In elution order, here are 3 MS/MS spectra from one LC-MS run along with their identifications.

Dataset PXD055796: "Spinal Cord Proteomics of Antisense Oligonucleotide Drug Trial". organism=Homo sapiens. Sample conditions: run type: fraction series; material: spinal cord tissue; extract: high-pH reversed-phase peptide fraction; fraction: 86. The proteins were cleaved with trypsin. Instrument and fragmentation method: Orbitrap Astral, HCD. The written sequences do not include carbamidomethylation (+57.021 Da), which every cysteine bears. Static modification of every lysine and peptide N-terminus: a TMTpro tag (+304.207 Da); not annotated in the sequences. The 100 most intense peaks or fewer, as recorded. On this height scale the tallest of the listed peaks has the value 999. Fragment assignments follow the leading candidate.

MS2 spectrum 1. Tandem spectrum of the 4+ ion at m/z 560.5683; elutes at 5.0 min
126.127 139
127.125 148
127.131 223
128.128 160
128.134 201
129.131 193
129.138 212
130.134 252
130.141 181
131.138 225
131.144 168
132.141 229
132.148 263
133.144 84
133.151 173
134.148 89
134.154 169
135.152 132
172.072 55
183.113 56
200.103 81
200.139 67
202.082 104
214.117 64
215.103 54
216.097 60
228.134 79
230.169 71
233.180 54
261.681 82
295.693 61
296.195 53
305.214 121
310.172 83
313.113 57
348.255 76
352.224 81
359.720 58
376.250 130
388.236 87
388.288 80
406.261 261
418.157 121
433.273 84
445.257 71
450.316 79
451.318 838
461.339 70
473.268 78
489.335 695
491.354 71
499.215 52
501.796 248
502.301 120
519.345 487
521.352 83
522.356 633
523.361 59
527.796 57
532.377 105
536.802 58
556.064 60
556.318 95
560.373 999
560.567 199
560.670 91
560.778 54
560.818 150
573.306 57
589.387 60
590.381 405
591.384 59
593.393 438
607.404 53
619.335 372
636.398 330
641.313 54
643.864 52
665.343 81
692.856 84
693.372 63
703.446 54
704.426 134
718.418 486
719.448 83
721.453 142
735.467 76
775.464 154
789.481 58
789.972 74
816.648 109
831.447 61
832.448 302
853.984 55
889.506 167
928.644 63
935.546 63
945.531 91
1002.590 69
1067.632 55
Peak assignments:
y1 +K: 451.318
y2 +A: 522.356
y2^2+: 261.681
y3 +A: 593.393
y4 +Q: 721.453
y6 +DV: 935.546
y9^2+ +SNT: 619.335
b1 +T: 406.261
b2 +I: 519.345
b3 +A: 590.381
b5 +QG: 775.464
b6 +N: 889.506
b7 +L: 1002.590
y4-17: 704.426
a2: 491.354
p-18^4+: 556.064
p^4+: 560.567
internal SNTD: 418.157
tag ion: 305.214
tag reporter: 126.127
tag reporter: 127.125
tag reporter: 127.131
tag reporter: 128.128
tag reporter: 128.134
tag reporter: 129.131
tag reporter: 129.138
tag reporter: 130.134
tag reporter: 130.141
tag reporter: 131.138
tag reporter: 131.144
tag reporter: 132.141
tag reporter: 132.148
tag reporter: 133.144
tag reporter: 133.151
tag reporter: 134.148
tag reporter: 134.154
tag reporter: 135.152
y2 isotope: 523.361
p-18^4+ isotope: 556.318
p^4+ isotope: 560.818
b3 isotope: 591.384
Possible identities:
* TIAQGNLSNTDVQAAK (almost certain, 99%)

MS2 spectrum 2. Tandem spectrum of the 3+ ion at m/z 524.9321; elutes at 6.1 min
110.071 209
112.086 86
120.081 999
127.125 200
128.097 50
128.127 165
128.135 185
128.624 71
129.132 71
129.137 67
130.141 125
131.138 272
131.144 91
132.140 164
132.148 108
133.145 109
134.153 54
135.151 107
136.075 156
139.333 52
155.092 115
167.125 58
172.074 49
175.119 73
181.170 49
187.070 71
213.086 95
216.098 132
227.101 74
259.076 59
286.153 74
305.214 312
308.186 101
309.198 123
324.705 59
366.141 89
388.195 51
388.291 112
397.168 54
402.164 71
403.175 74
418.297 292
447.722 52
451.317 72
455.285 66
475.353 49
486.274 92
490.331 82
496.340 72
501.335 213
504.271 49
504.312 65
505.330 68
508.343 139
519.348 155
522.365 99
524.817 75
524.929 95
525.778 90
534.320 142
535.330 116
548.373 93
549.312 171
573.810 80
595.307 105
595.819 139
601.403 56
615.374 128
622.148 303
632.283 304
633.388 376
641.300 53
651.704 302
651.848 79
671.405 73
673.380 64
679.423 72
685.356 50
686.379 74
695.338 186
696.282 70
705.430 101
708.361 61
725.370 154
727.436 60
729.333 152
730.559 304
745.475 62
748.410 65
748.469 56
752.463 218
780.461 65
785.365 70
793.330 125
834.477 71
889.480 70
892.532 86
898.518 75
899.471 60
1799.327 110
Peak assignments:
y1 +R: 175.119
y5: 696.282
y6 +P: 793.330
y6^2+: 397.168
b1 +L: 418.297
b2 +T: 519.348
b3 +N: 633.388
b4 +F: 780.461
y3-17: 403.175
y5-64: 632.283
y6-64: 729.333
b2-18: 501.335
b3-18: 615.374
a4: 752.463
p^3+: 524.929
immonium R-17: 112.086
immonium F: 120.081
tag ion: 305.214
tag reporter: 127.125
tag reporter: 128.127
tag reporter: 128.135
tag reporter: 129.132
tag reporter: 129.137
tag reporter: 130.141
tag reporter: 131.138
tag reporter: 131.144
tag reporter: 132.140
tag reporter: 132.148
tag reporter: 133.145
tag reporter: 134.153
tag reporter: 135.151
Possible identities:
* LTNFPEM[Oxidation]MNR (highly likely, 85%)
* LTNFPEMM[Oxidation]NR (less likely, 10%)

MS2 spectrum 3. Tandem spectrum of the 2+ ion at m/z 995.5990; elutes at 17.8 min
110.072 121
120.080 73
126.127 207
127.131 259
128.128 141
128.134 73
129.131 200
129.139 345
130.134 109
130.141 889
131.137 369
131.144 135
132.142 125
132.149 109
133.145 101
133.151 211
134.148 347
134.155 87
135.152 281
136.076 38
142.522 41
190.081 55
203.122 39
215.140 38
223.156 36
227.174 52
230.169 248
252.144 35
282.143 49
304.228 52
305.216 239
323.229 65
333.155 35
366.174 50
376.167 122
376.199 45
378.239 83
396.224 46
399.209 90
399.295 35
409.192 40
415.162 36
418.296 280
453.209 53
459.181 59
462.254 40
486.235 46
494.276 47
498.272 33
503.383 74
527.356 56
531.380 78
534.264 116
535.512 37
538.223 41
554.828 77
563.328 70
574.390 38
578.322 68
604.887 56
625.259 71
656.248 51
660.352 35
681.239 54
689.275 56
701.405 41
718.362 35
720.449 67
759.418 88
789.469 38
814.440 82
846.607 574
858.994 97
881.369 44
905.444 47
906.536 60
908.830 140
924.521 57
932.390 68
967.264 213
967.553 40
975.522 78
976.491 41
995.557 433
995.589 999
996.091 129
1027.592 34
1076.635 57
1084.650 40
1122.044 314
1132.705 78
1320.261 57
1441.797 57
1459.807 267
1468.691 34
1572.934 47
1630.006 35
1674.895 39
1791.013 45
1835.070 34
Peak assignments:
y6: 660.352
y7 +V: 759.418
y10 +IIV: 1084.650
y13 +PMF: 1459.807
b1 +L: 418.296
b2 +L: 531.380
b5 +PMF: 906.536
b7 +II: 1132.705
y13-18: 1441.797
a2: 503.383
p^2+: 995.589
immonium F: 120.080
tag reporter: 126.127
tag reporter: 127.131
tag reporter: 128.128
tag reporter: 128.134
tag reporter: 129.131
tag reporter: 129.139
tag reporter: 130.134
tag reporter: 130.141
tag reporter: 131.137
tag reporter: 131.144
tag reporter: 132.142
tag reporter: 132.149
tag reporter: 133.145
tag reporter: 133.151
tag reporter: 134.148
tag reporter: 134.155
tag reporter: 135.152
p^2+ isotope: 996.091
Possible identities:
* LLPMFIIVVPGMISR (highly likely, 90%)